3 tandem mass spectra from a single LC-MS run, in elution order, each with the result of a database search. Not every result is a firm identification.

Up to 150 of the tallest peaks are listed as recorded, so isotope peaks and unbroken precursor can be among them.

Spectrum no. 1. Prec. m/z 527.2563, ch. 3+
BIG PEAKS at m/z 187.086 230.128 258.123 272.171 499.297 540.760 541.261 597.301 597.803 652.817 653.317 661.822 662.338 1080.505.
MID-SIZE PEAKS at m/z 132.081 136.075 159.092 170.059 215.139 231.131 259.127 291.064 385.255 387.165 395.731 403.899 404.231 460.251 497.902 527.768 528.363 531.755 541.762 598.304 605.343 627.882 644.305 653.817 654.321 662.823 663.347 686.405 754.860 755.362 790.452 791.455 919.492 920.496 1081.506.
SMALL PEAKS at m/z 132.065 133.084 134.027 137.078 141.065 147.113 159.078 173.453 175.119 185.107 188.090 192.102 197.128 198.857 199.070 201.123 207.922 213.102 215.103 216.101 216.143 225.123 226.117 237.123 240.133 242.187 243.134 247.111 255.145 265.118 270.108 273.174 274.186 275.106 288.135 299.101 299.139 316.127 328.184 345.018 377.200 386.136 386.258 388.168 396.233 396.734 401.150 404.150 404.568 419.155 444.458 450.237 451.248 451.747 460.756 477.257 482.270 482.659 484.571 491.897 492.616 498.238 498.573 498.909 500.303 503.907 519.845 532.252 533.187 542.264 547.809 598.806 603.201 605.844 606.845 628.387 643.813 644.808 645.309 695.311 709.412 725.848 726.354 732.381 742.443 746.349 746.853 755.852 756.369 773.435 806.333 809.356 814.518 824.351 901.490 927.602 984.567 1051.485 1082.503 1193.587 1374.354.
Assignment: AWEIC[+58.0055]EKYNLPR, probability 0.90
Taxon: [Clostridium] asparagiforme
Ions assigned: y1 at 175.119 | y2 at 272.171 | y3 at 385.255 | y4 at 499.297 | y6 at 790.452 | y6²⁺ at 395.731 | y7 at 919.492 | y7²⁺ at 460.251 | y8 at 1080.505 | y8²⁺ at 540.760 | y9 at 1193.587 | y9²⁺ at 597.301 | y10²⁺ at 661.822 | y11²⁺ at 754.860 | b2 at 258.123 | b3 at 387.165 | y2-NH3 at 255.145 | y4-NH3 at 482.270 | y6-NH3 at 773.435 | y7-H2O at 901.490 | y7-H2O²⁺ at 451.248 | y8-H2O²⁺ at 531.755 | y10-H2O²⁺ at 652.817 | y11-NH3²⁺ at 746.349 | a2 at 230.128 | EI-CO internal at 215.139 | EI-H2O internal at 225.123 | EI internal at 243.134 | IC[+58.0055]-CO internal at 247.111 | IC[+58.0055] internal at 275.106 | WE-CO internal at 288.135 | C[+58.0055]E internal at 291.064 | WE internal at 316.127 | EIC[+58.0055]-H2O internal at 386.136 | C[+58.0055]EK-H2O internal at 401.150 | EIC[+58.0055] internal at 404.150 | C[+58.0055]EK internal at 419.155 | EIC[+58.0055]E internal at 533.187 | imm. Y at 136.075 | imm. W at 159.092 | imm. Y+i at 137.078 | EI-CO internal+i at 216.143 | a2+i at 231.131 | b2+i at 259.127 | y2+i at 273.174 | y3+i at 386.258 | b3+i at 388.168 | y6²⁺+i at 396.233 | y6²⁺+2i at 396.734 | y7-H2O²⁺+i at 451.747 | y7²⁺+i at 460.756 | y4+i at 500.303 | y8-H2O²⁺+i at 532.252 | y8²⁺+i at 541.261 | y8²⁺+2i at 541.762 | y8²⁺+3i at 542.264 | y9²⁺+i at 597.803 | y9²⁺+2i at 598.304 | y9²⁺+3i at 598.806 | y10-H2O²⁺+i at 653.317 | y10-H2O²⁺+2i at 653.817 | y10-H2O²⁺+3i at 654.321 | y11-NH3²⁺+i at 746.853 | y11²⁺+i at 755.362 | y6+i at 791.455 | y7+i at 920.496 | y8+i at 1081.506 | y8+2i at 1082.503

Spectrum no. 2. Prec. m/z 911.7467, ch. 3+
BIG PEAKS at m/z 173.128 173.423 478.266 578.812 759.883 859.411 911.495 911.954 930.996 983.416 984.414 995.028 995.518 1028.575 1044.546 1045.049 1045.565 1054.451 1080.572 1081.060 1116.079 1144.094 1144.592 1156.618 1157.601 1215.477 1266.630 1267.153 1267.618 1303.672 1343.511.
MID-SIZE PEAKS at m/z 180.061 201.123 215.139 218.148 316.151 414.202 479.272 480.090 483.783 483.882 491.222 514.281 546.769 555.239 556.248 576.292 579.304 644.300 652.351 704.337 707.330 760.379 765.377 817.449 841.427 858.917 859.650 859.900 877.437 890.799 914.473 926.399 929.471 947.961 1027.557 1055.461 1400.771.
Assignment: GSQFRQPLLEFSGAC[+58.0055]AGC[+58.0055]GETPYAK, probability 0.90
Taxon: [Clostridium] asparagiforme
Ions assigned: y2 at 218.148 | y4 at 478.266 | y5 at 579.304 | y7 at 765.377 | y8 at 926.399 | y9 at 983.416 | y10 at 1054.451 | y11 at 1215.477 | y13 at 1343.511 | b5 at 576.292 | b6 at 704.337 | b8 at 914.473 | b9 at 1027.557 | b9²⁺ at 514.281 | b10 at 1156.618 | b10²⁺ at 578.812 | b11 at 1303.672 | b11²⁺ at 652.351 | b14²⁺ at 759.883 | y2-NH3 at 201.123 | y4+i at 479.272 | b14²⁺+i at 760.379 | y9+i at 984.414 | y10+i at 1055.461

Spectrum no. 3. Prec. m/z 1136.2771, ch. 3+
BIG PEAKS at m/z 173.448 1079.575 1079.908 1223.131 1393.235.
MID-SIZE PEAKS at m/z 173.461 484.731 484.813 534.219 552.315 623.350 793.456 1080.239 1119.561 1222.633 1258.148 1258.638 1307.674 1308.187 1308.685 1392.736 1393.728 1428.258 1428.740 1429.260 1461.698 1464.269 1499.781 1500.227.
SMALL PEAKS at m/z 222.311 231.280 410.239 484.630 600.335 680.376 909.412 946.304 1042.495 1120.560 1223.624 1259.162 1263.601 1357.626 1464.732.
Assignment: GIPAAAAAGIVAGNADKQLEVIASVTKEEQESIR, probability 0.60
Ions assigned: y9 at 1119.561 | y22²⁺ at 1222.633 | y23²⁺ at 1258.148 | y24²⁺ at 1307.674 | y26²⁺ at 1392.736 | y27²⁺ at 1428.258 | y32³⁺ at 1079.575 | b5 at 410.239 | b7 at 552.315 | b8 at 623.350 | b9 at 680.376 | b10 at 793.456 | y32³⁺+i at 1079.908 | y32³⁺+2i at 1080.239 | y9+i at 1120.560 | y22²⁺+i at 1223.131 | y22²⁺+2i at 1223.624 | y24²⁺+i at 1308.187 | y24²⁺+2i at 1308.685 | y26²⁺+i at 1393.235 | y26²⁺+2i at 1393.728

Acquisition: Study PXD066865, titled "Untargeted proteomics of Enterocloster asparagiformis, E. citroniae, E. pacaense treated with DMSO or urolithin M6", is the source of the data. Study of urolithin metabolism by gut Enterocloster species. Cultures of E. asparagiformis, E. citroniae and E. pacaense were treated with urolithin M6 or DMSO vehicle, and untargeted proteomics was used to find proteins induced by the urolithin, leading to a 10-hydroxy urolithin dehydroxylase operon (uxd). The protease here was trypsin. Instrument = Orbitrap Fusion.